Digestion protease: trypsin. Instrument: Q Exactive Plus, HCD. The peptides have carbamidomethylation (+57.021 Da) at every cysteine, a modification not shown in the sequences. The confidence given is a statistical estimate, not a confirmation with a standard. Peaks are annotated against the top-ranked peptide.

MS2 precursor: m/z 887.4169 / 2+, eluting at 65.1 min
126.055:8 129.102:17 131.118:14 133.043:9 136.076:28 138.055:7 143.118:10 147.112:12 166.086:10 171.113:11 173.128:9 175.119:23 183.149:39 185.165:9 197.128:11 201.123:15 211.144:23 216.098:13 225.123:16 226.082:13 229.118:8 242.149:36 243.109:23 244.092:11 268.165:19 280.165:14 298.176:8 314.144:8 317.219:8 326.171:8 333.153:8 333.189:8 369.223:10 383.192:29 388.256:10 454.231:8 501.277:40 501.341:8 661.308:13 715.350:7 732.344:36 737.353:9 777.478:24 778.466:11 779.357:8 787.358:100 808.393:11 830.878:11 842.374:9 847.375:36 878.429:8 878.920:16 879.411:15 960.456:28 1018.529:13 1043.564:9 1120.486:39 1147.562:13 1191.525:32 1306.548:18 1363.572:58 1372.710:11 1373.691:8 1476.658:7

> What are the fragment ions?
175.119 [y1]; 333.189 [y3]; 501.277 [y5]; 661.308 [y6]; 732.344 [y7]; 847.375 [y8]; 960.456 [y9]; 1120.486 [y10]; 1191.525 [y11]; 1306.548 [y12]; 1363.572 [y13]; 1476.658 [y14]; 787.358 [y15 2+]; 830.878 [y16 2+]; 201.123 [b2]; 298.176 [b3]; 280.165 [b3-H2O]; 173.128 [a2]; 143.118 [int(LG-CO)]; 171.113 [int(LG)]; 183.149 [int(PL-CO)]; 211.144 [int(PL)]; 229.118 [int(LD)]; 244.092 [int(GDA)]; 268.165 [int(PLG)]; 383.192 [int(PLGD)]; 454.231 [int(PLGDA)]; 133.043 [immonium C(cam)]

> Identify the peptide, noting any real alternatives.
LSPLGDACLDACPAGTR
Certainty: 99%

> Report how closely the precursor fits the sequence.
Against the calculated m/z of 887.4166, the error is +0.4 ppm.

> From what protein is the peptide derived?
VSP AS8 (GL50803_0040591, A0A644F515, Giardia intestinalis), residues 322 to 338 (not unique: other genes encoding it, 2).

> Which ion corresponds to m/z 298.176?
m/z 298.176, ion b3, the first 3 residues (LSP), charge 1+.